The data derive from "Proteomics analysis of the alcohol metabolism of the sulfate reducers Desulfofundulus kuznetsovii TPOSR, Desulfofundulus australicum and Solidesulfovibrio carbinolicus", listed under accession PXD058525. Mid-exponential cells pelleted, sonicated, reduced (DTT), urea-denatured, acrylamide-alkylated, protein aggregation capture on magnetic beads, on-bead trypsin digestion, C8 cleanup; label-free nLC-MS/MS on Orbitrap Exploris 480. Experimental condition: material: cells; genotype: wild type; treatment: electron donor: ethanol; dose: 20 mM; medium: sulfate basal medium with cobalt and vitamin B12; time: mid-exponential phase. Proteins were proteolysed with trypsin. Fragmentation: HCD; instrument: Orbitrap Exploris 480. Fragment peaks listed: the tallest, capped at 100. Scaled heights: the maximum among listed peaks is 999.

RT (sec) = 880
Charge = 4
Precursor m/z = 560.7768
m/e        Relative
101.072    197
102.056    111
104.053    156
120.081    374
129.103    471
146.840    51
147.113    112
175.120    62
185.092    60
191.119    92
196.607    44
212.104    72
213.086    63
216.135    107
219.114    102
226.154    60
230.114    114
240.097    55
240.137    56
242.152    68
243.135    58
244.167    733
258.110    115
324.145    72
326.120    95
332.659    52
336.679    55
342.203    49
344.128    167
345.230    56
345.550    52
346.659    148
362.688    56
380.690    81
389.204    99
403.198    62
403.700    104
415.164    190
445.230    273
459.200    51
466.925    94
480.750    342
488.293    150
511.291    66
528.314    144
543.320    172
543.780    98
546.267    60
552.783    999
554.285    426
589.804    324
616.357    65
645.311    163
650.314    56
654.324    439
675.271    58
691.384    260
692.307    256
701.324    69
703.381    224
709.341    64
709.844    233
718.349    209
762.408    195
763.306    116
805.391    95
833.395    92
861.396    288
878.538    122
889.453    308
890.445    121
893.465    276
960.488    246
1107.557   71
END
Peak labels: y1 +K = 147.113 | y4 +ANR = 488.293 | y5 +Q = 616.357 | y6 +S = 703.381 | y8 +GE = 889.453 | y8(2+) = 445.230 | y9 +A = 960.488 | y9(2+) = 480.750 | y10 +F = 1107.557 | y10(2+) = 554.285 | y11(2+) +A = 589.804 | y12(2+) +E = 654.324 | y13(2+) +Q = 718.349 | b2 +SK = 216.135 | b6 = 692.307 | b6(2+) = 346.659 | b7 +L = 805.391 | b7(2+) = 403.198 | y1-H2O = 129.103 | y12-H2O(2+) = 645.311 | y13-H2O(2+) = 709.341 | y13-NH3(2+) = 709.844 | b6-NH3 = 675.271 | int(AF-CO) = 191.119 | int(AF) = 219.114 | int(QE-CO) = 230.114 | int(QE-H2O) = 240.097 | int(LQ) = 242.152 | int(QE) = 258.110 | imm(Q) = 101.072 | imm(E) = 102.056 | imm(M) = 104.053 | imm(F) = 120.081
Best candidate: SKTM[Oxidation]NNLQEAFAGESQANRK - 99%
Molecular formula: C91H150N30O34S
Monoisotopic mass: 2239.0651 Da
Share of listed intensity explained: 52%
Cleavages seen: 12 of 19
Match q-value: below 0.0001
Order not fixed by the main ion series: S1-K2, T3-N6, G13-E14, A17-R19